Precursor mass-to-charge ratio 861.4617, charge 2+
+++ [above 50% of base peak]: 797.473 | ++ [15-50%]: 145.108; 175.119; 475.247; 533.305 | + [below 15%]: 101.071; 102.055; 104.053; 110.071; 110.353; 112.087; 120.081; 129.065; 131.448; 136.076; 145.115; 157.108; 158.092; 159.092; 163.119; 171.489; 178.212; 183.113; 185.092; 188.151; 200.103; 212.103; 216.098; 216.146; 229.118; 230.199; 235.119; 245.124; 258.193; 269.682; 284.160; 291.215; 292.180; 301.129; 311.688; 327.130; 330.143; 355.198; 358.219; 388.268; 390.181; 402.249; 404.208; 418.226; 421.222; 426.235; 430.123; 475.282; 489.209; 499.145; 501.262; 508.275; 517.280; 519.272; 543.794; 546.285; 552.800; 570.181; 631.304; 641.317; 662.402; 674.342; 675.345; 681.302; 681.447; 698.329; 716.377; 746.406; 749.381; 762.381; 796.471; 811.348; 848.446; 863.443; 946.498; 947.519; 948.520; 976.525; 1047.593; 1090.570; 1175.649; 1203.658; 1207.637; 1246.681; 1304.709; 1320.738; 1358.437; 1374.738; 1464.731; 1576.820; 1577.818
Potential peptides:
1. (+144.10)-LC(+57.02)TLNLSC(+57.02)NLITR, 99%
PTMs: an iTRAQ 4-plex tag on the N-terminus, carbamidomethylation on C2 and carbamidomethylation on C8
Elemental formula: C69[13C]3H128N21[15N]O22S2
Calculated mass: 1720.9086 Da
Explained intensity: 22%
Bond coverage: 7 of 12
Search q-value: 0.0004
Protein match: Leucine-rich repeat and coiled-coil domain-containing protein 1 (Lrrcc1, Q69ZB0)
Protein positions: 84-96
Taxon: Mus musculus
Observed mass: 1720.909 Da
Peak identities: imm. R-NH3 (112.087); tag ion (145.108); y1-H2O (157.108); y1-NH3 (158.092); y1 (175.119); a1 (230.199); b1 (258.193); b2 (418.226); b3-H2O (501.262); b3 (519.272); b5 (746.406); y7 (863.443); y8 (976.525); y9 (1090.570); y10 (1203.658); y11 (1304.709); y12 (1464.731)

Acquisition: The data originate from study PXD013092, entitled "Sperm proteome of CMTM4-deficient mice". Organism(s): Mus musculus. Conditions of this sample: material: sperm; itraq mix: Cmtm4 knockout and wild type. The digest was prepared with trypsin. Acquisition was done on Q Exactive.